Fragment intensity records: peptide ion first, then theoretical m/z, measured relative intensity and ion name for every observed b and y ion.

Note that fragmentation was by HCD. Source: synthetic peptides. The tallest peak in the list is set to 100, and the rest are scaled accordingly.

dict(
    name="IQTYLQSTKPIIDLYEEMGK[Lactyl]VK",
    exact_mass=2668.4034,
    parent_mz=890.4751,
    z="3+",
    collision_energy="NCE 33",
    mz=np.array([147.113,242.150,246.181,343.198,446.297,503.319,506.261,528.258,619.345,634.359,637.361,747.404,751.417,763.402,803.923,834.436,867.971,892.444,918.495,935.483,962.011,1018.533,1026.040,1055.508,1063.578,1082.582,1160.631,1164.114,1168.592,1214.638,1273.715,1283.619,1386.799,1396.703,1501.826,1509.787,1606.840,1614.910,1734.935,1835.982,1923.014]),
    height=np.array([16,100,17,31,12,42,22,2,7,36,1,5,5,38,4,2,9,55,4,2,6,7,8,63,3,13,4,11,29,30,4,48,2,25,6,6,83,2,6,3,4]),
    ann=["y1","b2","y2","b3","y3","y4","b4","y8^2","b5","y5","b11^2","b6","b13^2","y6","y13^2","b7","y14^2","y7","y15^2","b8","y16^2","b17^2","y17^2","y8","b9","y18^2","b10","y19^2","y9","y20^2","b11","y10","b12","y11","b13","y12","y13","b14","y14","y15","y16"]
)

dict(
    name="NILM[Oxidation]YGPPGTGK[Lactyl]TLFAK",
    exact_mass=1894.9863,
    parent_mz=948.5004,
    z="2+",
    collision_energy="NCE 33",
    mz=np.array([147.113,218.150,228.134,341.218,365.218,478.302,488.254,579.350,594.835,779.466,836.488,937.535,994.557,1091.609,1188.662,1245.684,1408.747,1555.782]),
    height=np.array([10,12,48,35,12,5,19,7,24,4,10,7,11,31,100,65,29,7]),
    ann=["y1","y2","b2","b3","y3","y4","b4","y5","y11^2","y6","y7","y8","y9","y10","y11","y12","y13","y14"]
)

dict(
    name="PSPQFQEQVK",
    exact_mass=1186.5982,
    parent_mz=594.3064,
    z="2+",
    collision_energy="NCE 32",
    mz=np.array([147.113,185.092,246.181,282.145,374.240,389.708,410.203,453.738,502.264,545.780,557.272,631.341,685.330,778.409,814.373,906.468,942.432,1003.521,1041.500,1090.553]),
    height=np.array([20,40,7,1,4,1,4,4,100,11,2,12,2,44,2,17,2,38,1,11]),
    ann=["y1","b2","y2","b3","y3","y6^2","b4","y7^2","y8^2","y9^2","b5","y5","b6","y6","b7","y7","b8","y8","b9","y9"]
)

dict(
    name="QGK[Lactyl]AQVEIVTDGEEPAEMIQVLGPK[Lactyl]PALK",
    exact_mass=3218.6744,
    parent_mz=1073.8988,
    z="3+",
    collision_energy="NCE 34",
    mz=np.array([147.113,186.087,260.197,331.234,363.231,386.203,391.742,407.209,428.287,448.284,457.241,463.751,513.285,585.299,628.403,649.833,684.367,714.354,725.456,782.477,813.410,895.561,926.494,994.630,1025.563,1122.688,1126.610,1235.772,1241.637,1298.659,1366.813,1427.701,1495.855,1556.744,1566.892,1663.945,1792.988]),
    height=np.array([7,1,13,4,1,11,1,1,100,1,10,1,2,8,4,1,11,1,35,90,16,46,22,20,18,17,4,9,5,1,7,4,3,13,2,8,1]),
    ann=["y1","b2","y2","y3","y6^2","b3","y7^2","b7^2","y4","y8^2","b4","b8^2","b9^2","b5","y5","b12^2","b6","b13^2","y6","y7","b7","y8","b8","y9","b9","y10","b10","y11","b11","b12","y12","b13","y13","b14","y14","y15","y16"]
)

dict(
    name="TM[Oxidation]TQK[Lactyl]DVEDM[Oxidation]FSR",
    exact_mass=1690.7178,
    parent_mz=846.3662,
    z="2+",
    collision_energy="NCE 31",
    mz=np.array([175.119,249.090,262.151,350.138,409.219,511.229,556.255,642.260,671.282,671.801,678.313,793.340,795.842,800.324,892.408,899.393,1014.420,1136.478,1214.536,1342.594,1443.642]),
    height=np.array([100,63,41,9,20,5,17,9,23,11,3,18,8,36,4,8,37,2,13,4,25]),
    ann=["y1","b2","y2","b3","y3","b8^2","y4","b10^2","y5","y10^2","b5","b6","y12^2","y6","b7","y7","y8","b9","y9","y10","y11"]
)

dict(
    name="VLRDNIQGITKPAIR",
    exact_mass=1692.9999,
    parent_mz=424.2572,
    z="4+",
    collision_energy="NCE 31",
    mz=np.array([175.119,213.160,228.650,229.150,242.648,288.203,292.698,299.669,328.538,343.221,356.211,359.240,366.233,369.261,399.763,428.274,448.751,456.293,484.288,492.303,494.623,532.318,548.846,555.817,584.388,598.331,663.380,685.436,711.415,798.520,839.473,855.541,896.495,983.600,1110.627]),
    height=np.array([21,5,17,5,2,3,8,7,1,32,8,7,2,2,5,100,1,99,34,24,13,21,1,1,14,73,1,34,21,4,2,6,2,2,1]),
    ann=["y1","b2","y4^2","y6^3","b4^2","y2","y5^2","b5^2","y9^3","y6^2","b6^2","y3","y10^3","b3","y7^2","y8^2","b8^2","y4","b4","y9^2","y13^3","y14^3","y10^2","b10^2","y5","b5","y12^2","y6","b6","y7","b7","y8","b8","y9","b10"]
)

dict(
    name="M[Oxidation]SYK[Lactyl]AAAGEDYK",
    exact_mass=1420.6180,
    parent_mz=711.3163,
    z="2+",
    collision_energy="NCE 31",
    mz=np.array([147.113,235.075,310.176,377.174,398.138,425.203,499.218,512.751,554.246,594.283,598.254,611.267,637.799,669.291,682.304,740.328,753.341,811.365,824.378,868.387,997.430,1024.495,1112.456,1187.558,1274.590]),
    height=np.array([26,45,46,2,49,20,2,3,7,8,10,38,1,6,37,9,64,4,100,1,1,47,1,22,12]),
    ann=["y1","b2","y2","y7^2","b3","y3","b9^2","y9^2","y4","y10^2","b4","y5","y11^2","b5","y6","b6","y7","b7","y8","b8","b9","y9","b10","y10","y11"]
)

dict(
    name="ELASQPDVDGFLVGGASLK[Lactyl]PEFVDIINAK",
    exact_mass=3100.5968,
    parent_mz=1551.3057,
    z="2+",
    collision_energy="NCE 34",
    mz=np.array([147.113,218.150,243.134,314.171,332.193,401.203,445.277,529.262,558.361,673.388,741.341,772.456,840.410,919.525,955.437,1012.458,1048.567,1145.620,1159.527,1272.611,1272.629,1345.736,1371.679,1385.713,1428.701,1458.820,1545.852,1616.889,1673.911,1730.932,1830.001,1943.085]),
    height=np.array([4,9,17,11,28,5,28,6,26,23,1,12,5,15,2,2,1,100,3,3,3,19,2,1,4,4,10,3,5,24,5,2]),
    ann=["y1","y2","b2","b3","y3","b4","y4","b5","y5","y6","b7","y7","b8","y8","b9","b10","y9","y10","b11","b12","b24^2","y11","b13","b26^2","b14","y12","y13","y14","y15","y16","y17","y18"]
)

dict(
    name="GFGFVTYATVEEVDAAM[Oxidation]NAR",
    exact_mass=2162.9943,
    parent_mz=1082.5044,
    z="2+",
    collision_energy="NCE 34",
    mz=np.array([175.119,205.097,246.156,262.119,360.199,409.187,649.309,764.336,863.404,992.447,1121.489,1220.558,1321.605,1392.642,1555.706,1656.753]),
    height=np.array([100,62,12,98,28,29,41,29,15,22,68,32,51,46,13,31]),
    ann=["y1","b2","y2","b3","y3","b4","y6","y7","y8","y9","y10","y11","y12","y13","y14","y15"]
)

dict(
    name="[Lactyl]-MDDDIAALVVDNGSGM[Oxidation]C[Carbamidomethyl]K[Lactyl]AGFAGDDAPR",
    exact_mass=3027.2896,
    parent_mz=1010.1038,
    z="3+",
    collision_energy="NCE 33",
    mz=np.array([175.119,272.172,343.209,458.236,573.263,630.284,701.321,848.390,905.411,917.392,976.448]),
    height=np.array([21,17,100,60,3,15,15,7,30,5,51]),
    ann=["y1","y2","y3","y4","y5","y6","y7","y8","y9","b8","y10"]
)